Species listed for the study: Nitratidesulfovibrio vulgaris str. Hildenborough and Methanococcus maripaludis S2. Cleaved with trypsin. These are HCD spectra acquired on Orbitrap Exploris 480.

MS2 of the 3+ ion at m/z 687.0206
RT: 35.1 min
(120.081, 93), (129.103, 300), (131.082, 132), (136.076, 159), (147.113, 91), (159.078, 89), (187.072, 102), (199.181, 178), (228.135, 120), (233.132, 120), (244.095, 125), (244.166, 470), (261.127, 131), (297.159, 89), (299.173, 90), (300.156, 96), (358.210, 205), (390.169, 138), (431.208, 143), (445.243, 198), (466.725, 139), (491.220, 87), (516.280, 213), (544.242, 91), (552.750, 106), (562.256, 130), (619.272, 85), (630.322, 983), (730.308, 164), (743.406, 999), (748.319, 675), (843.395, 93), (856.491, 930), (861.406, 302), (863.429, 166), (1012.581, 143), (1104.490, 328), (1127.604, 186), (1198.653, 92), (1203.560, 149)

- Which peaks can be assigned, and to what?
  y1 = 147.113; y2 = 244.166; y3 = 358.210; y4 = 445.243; y5 = 516.280; y6 = 630.322; y7 = 743.406; y8 = 856.491; y10 = 1012.581; y11 = 1127.604; y12 = 1198.653; b2 = 261.127; b3 = 390.169; b4 = 491.220; b5 = 562.256; b6 = 619.272; b7 = 748.319; b8 = 861.406; b11 = 1104.490; b12 = 1203.560; y1-H2O = 129.103; b5-H2O = 544.242; b7-H2O = 730.308; b8-H2O = 843.395; a2 = 233.132; int AS-CO = 131.082; int AS = 159.078; int GE = 187.072; int IN = 228.135; int ADG = 244.095; int INA = 299.173; int GEI = 300.156

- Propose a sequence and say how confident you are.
  M(ox)LETAGEIADGVLINASNPK
Posterior probability: 99%
Next best: nothing close

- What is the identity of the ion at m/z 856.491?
  m/z: 856.491 | Ion: y8 | Description: the last 8 residues (LINASNPK), charge 1+

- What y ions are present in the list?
  y1, y2, y3, y4, y5, y6, y7, y8, y10, y11 and y12.

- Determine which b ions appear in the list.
  b2, b3, b4, b5, b6, b7, b8, b11 and b12.

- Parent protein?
  5,10-methylenetetrahydromethanopterin reductase (mer, Q6M159, Methanococcus maripaludis), residues 155 to 174.